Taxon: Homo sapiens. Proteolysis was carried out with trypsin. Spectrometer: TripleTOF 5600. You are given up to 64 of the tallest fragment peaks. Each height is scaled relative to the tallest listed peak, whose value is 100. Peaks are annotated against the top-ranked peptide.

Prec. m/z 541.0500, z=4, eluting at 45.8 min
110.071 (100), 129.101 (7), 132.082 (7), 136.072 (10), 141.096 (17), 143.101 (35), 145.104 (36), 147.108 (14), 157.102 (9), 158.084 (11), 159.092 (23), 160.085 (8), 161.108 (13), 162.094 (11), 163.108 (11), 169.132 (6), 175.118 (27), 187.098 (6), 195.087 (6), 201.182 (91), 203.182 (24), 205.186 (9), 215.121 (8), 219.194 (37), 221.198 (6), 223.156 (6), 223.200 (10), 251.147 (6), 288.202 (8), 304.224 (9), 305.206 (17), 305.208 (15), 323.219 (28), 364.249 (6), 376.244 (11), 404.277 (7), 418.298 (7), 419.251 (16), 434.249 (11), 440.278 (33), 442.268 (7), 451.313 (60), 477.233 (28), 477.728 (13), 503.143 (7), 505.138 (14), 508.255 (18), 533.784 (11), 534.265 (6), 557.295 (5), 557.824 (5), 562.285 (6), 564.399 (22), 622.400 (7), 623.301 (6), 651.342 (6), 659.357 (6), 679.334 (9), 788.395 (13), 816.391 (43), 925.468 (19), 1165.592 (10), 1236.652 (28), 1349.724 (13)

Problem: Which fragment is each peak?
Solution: 451.313 y1; 564.399 y2; 434.249 b1; 679.334 b4; 816.391 b5; 477.233 b6++; 533.784 b7++; 1165.592 b8; 1236.652 b9; 1349.724 b10; 651.342 a4; 788.395 a5; 110.071 immonium H

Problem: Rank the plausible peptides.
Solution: [iTRAQ8plex]-EMGGHHIVALC[Methylthio]VLK[iTRAQ8plex], fairly confident

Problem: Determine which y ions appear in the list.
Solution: y1 and y2.

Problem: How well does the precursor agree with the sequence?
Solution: Calculated m/z: 541.0531; error: -5.6 ppm.